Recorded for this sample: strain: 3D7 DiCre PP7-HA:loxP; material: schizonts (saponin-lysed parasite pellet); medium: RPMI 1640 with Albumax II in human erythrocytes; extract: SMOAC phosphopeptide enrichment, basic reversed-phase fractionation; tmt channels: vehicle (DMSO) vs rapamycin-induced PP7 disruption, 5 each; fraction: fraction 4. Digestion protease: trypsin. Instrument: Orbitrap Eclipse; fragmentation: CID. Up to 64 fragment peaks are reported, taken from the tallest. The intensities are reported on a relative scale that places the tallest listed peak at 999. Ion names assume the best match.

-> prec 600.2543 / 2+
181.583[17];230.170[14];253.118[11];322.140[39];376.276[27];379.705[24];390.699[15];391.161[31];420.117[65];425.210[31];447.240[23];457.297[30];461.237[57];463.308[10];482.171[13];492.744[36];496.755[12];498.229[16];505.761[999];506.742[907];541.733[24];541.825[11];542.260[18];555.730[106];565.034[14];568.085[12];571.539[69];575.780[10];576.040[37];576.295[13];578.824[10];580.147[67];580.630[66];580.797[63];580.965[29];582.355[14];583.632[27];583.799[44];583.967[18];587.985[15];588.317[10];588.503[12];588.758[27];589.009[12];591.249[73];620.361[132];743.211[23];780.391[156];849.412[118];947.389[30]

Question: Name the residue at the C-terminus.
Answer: Alanine, written A.

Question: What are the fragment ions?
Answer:
b4: 780.391
b3: 620.361
b5-H3PO4: 849.412
precursor-H2O++: 591.249
y4: 580.147
y3: 420.117
y3-H3PO4: 322.140
b2: 457.297
b5: 947.389
y5: 743.211
cleaved tag: 230.170
y4-H3PO4: 482.171
y2: 253.118

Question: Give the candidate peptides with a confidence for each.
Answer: [+229.1629]-NLYC[+57.0215]S[+79.9663]YA
Conf.: 99%

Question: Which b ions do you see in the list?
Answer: b2, b3, b4 and b5.

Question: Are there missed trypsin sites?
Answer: Count: 0.

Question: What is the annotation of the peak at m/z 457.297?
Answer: At m/z 457.297: b2, corresponding to the first 2 residues (NL), charge 1+.